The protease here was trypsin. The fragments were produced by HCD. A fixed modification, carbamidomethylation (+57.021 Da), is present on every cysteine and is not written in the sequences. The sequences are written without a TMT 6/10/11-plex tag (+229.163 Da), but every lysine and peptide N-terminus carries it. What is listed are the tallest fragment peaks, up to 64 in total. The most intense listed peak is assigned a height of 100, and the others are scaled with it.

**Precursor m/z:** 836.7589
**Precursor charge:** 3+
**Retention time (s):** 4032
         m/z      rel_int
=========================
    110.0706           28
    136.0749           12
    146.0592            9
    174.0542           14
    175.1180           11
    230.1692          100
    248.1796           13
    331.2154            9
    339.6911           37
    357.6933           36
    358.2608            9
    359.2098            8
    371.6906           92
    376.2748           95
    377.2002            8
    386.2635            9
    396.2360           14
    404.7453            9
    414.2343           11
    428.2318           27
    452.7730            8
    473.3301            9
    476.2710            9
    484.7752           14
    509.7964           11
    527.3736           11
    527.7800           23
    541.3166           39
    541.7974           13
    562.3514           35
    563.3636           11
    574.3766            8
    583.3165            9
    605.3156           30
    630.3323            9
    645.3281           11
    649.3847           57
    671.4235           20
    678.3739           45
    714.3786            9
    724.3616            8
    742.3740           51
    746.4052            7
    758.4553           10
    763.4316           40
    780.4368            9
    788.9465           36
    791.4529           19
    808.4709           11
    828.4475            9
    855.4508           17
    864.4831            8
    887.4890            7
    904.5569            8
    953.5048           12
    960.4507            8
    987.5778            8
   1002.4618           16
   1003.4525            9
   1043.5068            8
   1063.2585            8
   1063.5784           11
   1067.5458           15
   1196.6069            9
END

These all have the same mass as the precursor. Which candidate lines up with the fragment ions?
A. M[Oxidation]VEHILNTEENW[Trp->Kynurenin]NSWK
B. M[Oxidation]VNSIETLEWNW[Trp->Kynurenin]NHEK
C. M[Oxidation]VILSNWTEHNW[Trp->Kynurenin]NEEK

Select A (M[Oxidation]VEHILNTEENW[Trp->Kynurenin]NSWK). Match counts for b and y ions: 15 for A, 4 for B and 5 for C.

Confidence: 0.90
Annotated peaks:
376.2748,y1
562.3514,y2
649.3847,y3
763.4316,y4
953.5048,y5
1067.5458,y6
377.2002,b1
476.2710,b2
605.3156,b3
742.3740,b4
371.6906,b4 2+
855.4508,b5
428.2318,b5 2+
484.7752,b6 2+
541.7974,b7 2+
746.4052,y4-NH3
541.3166,b3-CH4SO
678.3739,b4-CH4SO
724.3616,b4-H2O
583.3165,b8-H2O 2+
714.3786,a4
110.0706,imm H
230.1692,tag ion